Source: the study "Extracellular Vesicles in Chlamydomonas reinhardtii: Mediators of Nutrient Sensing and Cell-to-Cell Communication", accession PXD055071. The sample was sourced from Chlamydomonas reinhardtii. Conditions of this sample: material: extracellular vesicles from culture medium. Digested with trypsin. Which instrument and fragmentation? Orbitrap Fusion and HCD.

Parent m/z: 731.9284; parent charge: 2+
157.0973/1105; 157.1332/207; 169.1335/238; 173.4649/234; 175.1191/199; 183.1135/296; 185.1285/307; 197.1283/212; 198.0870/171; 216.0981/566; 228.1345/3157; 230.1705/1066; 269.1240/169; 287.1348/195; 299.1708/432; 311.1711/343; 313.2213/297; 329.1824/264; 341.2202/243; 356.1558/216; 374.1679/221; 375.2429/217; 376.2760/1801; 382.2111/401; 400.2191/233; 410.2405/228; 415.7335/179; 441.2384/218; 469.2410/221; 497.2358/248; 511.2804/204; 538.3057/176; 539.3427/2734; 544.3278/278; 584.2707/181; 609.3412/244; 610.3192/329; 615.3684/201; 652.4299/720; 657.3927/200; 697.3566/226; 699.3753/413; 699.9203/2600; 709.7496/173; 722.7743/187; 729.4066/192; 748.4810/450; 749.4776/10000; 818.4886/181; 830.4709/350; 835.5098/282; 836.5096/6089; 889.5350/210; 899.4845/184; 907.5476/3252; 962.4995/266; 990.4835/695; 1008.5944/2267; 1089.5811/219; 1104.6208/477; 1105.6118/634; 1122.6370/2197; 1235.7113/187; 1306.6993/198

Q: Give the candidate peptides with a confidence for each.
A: GVALNTASPIYK[+229.1629] 99%

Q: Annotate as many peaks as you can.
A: 376.2760: y1 | 539.3427: y2 | 652.4299: y3 | 749.4776: y4 | 836.5096: y5 | 907.5476: y6 | 1008.5944: y7 | 1122.6370: y8 | 1235.7113: y9 | 157.0973: b2 | 228.1345: b3 | 341.2202: b4 | 889.5350: y6-H2O | 1104.6208: y8-H2O | 1105.6118: y8-NH3 | 609.3412: b7-H2O | 610.3192: b7-NH3 | 697.3566: b8-NH3 | 313.2213: a4 | 157.1332: int AL-CO | 185.1285: int AL | 198.0870: int NT-H2O | 216.0981: int NT | 269.1240: int NTA-H2O | 287.1348: int NTA | 299.1708: int ALN | 311.1711: int LNT-H2O | 329.1824: int LNT | 374.1679: int NTAS | 400.2191: int ALNT | 230.1705: tag ion

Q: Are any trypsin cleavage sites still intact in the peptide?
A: It has none.